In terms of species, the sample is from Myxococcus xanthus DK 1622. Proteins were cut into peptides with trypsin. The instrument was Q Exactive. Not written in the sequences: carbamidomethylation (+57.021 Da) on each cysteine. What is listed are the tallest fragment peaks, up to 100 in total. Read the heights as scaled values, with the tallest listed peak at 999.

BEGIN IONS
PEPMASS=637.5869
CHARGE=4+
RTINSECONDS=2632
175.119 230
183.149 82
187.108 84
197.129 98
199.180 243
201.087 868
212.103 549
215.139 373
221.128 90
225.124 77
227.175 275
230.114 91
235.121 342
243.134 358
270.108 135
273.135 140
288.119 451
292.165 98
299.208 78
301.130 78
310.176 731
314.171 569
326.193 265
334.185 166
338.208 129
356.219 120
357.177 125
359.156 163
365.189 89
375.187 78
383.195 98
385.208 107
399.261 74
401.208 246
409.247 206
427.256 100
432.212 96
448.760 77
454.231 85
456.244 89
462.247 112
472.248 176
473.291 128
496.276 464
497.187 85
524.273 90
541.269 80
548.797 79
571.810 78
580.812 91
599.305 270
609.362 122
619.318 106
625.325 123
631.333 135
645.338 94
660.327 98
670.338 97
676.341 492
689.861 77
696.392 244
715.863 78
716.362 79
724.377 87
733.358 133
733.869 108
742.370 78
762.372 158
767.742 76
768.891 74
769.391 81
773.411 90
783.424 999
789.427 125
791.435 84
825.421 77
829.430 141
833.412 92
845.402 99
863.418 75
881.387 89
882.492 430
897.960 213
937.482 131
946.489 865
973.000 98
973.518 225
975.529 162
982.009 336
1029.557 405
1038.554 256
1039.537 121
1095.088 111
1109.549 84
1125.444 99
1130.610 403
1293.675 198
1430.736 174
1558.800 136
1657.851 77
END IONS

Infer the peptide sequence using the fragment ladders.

Precursor: m/z 637.5869; charge: 4+; neutral mass: 2546.318 Da.

y series, C-terminal residue first, counted from water plus a proton (19.018):
y2 310.176: +291.158 = possibly K + Y (order not shown)
y3 409.247: +99.071 = V
y4 496.276: +87.029 = S
y5 609.362: +113.086 = L/I
y6 696.392: +87.030 = S
y7 783.424: +87.032 = S
y8 882.492: +99.068 = V
y9 1029.557: +147.065 = F
y10 1130.610: +101.053 = T
y11 1293.675: +163.065 = Y
y12 1430.736: +137.061 = H
y13 1558.800: +128.064 = Q
y14 1657.851: +99.051 = V
Mass difference, last y ion to MH+: 889.47 = residues not identified by this step

Series: b; read from: N-terminus; start: a proton (1.007):
b(n) 230.114: +229.107 = possibly Q + T (order not shown)
b(n) 359.156: +129.042 = E
b(n) 472.248: +113.092 = L/I

From b 472.248, y 1657.851 and the neutral mass: 418.23 = residues not identified by this step

These steps get as far as (229.107 Da)EL(418.23 Da)VQHYTFVSSLSV(291.158 Da), leaving the gaps open. Each L may be isoleucine.

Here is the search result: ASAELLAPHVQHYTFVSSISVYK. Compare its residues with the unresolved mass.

229.107 Da is ASA, whose residues add up to 229.106.
418.23 Da is LAPH, whose residues add up to 418.233.
291.158 Da is YK, whose residues add up to 291.158.
The whole peptide comes to 2546.317 Da, against 2546.318 measured.

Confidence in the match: 0.99
Assignments: 187.108 internal-VS, 199.180 internal-LL-CO, 201.087 internal-AE, 212.103 b3-H2O, 215.139 internal-EL-CO, 225.124 internal-EL-H2O, 227.175 internal-LL, 230.114 b3, 235.121 internal-PH, 243.134 internal-EL, 270.108 internal-SAE-H2O, 273.135 internal-HY-CO, 288.119 internal-SAE, 292.165 y2-H2O, 301.130 internal-HY, 310.176 y2, 314.171 internal-AEL, 334.185 internal-PHV, 338.208 internal-ELL-H2O, 356.219 internal-ELL, 359.156 b4, 375.187 internal-SSIS, 409.247 y3, 427.256 internal-AELL, 454.231 b5-H2O, 462.247 internal-PHVQ, 472.248 b5, 496.276 y4, 599.305 internal-PHVQH, 609.362 y5, 619.318 b12-NH3^2, 631.333 y16^3, 696.392 y6, 715.863 y12^2, 716.362 y12^2 13C, 762.372 internal-PHVQHY, 773.411 y20^3, 783.424 y7, 829.430 y14^2, 833.412 b15^2, 882.492 y8, 897.960 y15^2, 937.482 y16-H2O^2, 946.489 y16^2, 973.000 y17-H2O^2, 982.009 y17^2, 1029.557 y9, 1038.554 y18^2, 1095.088 y19^2, 1130.610 y10, 1293.675 y11, 1430.736 y12, 1558.800 y13, 1657.851 y14